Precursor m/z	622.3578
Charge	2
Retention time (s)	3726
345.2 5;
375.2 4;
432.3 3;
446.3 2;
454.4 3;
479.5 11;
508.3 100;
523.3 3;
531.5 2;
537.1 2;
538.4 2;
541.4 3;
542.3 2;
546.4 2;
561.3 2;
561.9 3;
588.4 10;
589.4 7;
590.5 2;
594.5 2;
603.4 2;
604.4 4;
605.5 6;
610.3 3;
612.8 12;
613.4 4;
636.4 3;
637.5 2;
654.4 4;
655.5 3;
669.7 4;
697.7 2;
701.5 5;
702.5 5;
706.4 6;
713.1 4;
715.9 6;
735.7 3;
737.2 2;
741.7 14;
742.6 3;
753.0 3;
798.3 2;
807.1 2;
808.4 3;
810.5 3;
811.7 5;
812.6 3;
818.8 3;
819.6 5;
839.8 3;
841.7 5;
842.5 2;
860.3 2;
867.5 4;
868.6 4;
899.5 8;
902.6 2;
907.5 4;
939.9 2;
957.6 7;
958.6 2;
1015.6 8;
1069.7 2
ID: DIPVIM[Oxidation]ITGIR
Match confidence: fairly confident
Mods: oxidation on M6; Chemical formula: C55H98N14O16S; Explained intensity: 39%; Backbone bonds with an ion: 6 of 10; Neutral mass: 1242.701 Da; Order taken from the database: D1-I2, P3-V4, M6-I7, G9-I10
Ion assignments:
y3	345.2
y4	446.3
y9++	508.3
b5	538.4
y5-H2O	541.4
y6	706.4
y7	819.6
b8	899.5
y9	1015.6
b10	1069.7

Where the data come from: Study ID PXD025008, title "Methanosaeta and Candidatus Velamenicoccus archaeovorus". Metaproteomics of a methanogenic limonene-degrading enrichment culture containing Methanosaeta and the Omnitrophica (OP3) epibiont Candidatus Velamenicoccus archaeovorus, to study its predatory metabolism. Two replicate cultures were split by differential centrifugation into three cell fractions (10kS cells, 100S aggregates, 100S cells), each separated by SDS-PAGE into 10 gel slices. Differential ultracentrifugation (10 000 S and 100 S), protein extraction, SDS-PAGE with 10 slices per lane, in-gel trypsin digestion, C18 ZipTip cleanup, Easy-nLC II nano-HPLC with LTQ Orbitrap Velos MS/MS. Digestion was done with trypsin. Acquisition: CID on LTQ Orbitrap Velos. Low-resolution MS/MS; allow 0.5 m/z on fragment masses.